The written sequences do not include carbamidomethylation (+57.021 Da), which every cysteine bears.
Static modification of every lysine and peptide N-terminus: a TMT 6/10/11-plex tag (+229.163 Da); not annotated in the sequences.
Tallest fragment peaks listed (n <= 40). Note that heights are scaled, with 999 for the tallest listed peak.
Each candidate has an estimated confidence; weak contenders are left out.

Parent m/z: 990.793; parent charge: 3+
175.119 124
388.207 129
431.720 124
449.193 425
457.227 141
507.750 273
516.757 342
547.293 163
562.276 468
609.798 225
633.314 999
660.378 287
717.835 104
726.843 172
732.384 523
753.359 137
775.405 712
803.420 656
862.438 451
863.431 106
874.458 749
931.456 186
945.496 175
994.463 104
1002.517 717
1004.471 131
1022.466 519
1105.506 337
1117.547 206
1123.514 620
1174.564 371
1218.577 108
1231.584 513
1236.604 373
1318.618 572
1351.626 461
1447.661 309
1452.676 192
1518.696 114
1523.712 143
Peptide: ETSLDSCTLDTAESGGDGAAAVALCNR 0.99
Molecular formula: C115[13C]4H197N34[15N]O49S2; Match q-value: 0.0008; Protein match: Chitinase (CHLRE_10g458350v5, A0A2K3DBP7); Residues whose order the peaks leave open: E1-S3, C25-N26
Peak labels: y5 = 633.314, y8 = 874.458, y10 = 1002.517, b5 = 775.405, y7 = 803.420, b8 = 1123.514, y14 = 1318.618, y6 = 732.384, b7 = 1022.466, y13 = 1231.584, y4 = 562.276, b10 = 1351.626, b6 = 862.438, y3 = 449.193, b9 = 1236.604, y12 = 1174.564, b8-H2O = 1105.506, y15 = 1447.661, b4 = 660.378, y11 = 1117.547, b11 = 1452.676, y9 = 945.496, b3 = 547.293, b12 = 1523.712, y1 = 175.119, y16 = 1518.696

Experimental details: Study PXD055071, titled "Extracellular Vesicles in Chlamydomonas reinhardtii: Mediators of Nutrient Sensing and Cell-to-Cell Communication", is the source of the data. The biological material was derived from Chlamydomonas reinhardtii. Experimental condition: material: extracellular vesicles from culture medium. Proteolytic enzyme: trypsin. Instrument: Orbitrap Fusion; fragmentation: HCD.